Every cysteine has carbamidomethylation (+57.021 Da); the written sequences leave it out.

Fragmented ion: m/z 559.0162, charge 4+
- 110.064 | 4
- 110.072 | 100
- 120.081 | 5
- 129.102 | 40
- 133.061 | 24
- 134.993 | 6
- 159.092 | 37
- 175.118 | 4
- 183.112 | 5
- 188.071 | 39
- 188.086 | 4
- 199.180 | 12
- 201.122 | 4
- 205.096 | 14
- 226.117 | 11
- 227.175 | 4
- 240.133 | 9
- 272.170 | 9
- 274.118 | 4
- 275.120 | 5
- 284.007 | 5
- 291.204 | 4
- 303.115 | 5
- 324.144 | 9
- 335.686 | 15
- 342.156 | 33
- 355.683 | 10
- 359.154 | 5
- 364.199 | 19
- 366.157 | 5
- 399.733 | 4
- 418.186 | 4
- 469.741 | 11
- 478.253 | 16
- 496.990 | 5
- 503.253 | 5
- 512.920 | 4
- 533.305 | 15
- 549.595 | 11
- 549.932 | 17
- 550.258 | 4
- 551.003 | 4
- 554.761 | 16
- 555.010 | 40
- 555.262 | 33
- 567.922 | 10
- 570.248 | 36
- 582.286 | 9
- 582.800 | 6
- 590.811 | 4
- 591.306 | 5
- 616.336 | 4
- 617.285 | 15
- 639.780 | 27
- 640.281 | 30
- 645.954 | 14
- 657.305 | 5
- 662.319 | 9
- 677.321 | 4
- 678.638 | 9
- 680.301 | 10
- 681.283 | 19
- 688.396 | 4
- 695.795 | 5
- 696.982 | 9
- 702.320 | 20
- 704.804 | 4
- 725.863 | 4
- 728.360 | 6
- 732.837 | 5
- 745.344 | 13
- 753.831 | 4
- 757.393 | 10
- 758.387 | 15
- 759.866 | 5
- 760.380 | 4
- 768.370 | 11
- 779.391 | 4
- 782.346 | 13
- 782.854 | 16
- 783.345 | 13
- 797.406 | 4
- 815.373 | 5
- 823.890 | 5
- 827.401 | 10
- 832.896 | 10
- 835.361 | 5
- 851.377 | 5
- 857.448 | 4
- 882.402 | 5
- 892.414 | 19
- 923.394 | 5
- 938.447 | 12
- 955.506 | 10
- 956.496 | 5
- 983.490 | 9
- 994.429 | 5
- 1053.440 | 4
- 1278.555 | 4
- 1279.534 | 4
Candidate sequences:
1. KAVSFHGVEPQMSHQPMHW: very high
Mods: none
Calculated monoisotopic mass: 2232.0357 Da
Intensity explained: 55%
From protein: Testis-specific serine kinase substrate (TSKS, Q9UJT2)
Species: Homo sapiens
Ion assignments:
m/z 110.072: imm(H)
m/z 120.081: imm(F)
m/z 159.092: imm(W)
m/z 183.112: b2-NH3+
m/z 205.096: y1+
m/z 226.117: internal PQ
m/z 324.144: y2-H2O+
m/z 335.686: b6++
m/z 342.156: y2+
m/z 355.683: b7-NH3++
m/z 364.199: b7++
m/z 366.157: internal PMH
m/z 418.186: y6++
m/z 469.741: b9-NH3++
m/z 478.253: b9++
m/z 533.305: b5+
m/z 554.761: parent-NH3++++
m/z 555.010: parent-NH3++++ M+1
m/z 555.262: b15+++
m/z 570.248: y4+
m/z 582.286: b11-NH3++
m/z 590.811: b11++
m/z 639.780: y10++
m/z 640.281: y10++ M+1
m/z 678.638: y17+++
m/z 681.283: y5-NH3+
m/z 695.795: y11-NH3++
m/z 702.320: y18+++
m/z 753.831: y12++
m/z 759.866: b14-NH3++
m/z 768.370: b14++
m/z 782.346: y13++
m/z 782.854: y13++ M+1
m/z 823.890: b15-NH3++
m/z 835.361: y6+
m/z 955.506: b9+
m/z 1053.440: y8+
m/z 1278.555: y10+

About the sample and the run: Source organism: Homo sapiens. Method used for fragmentation: HCD.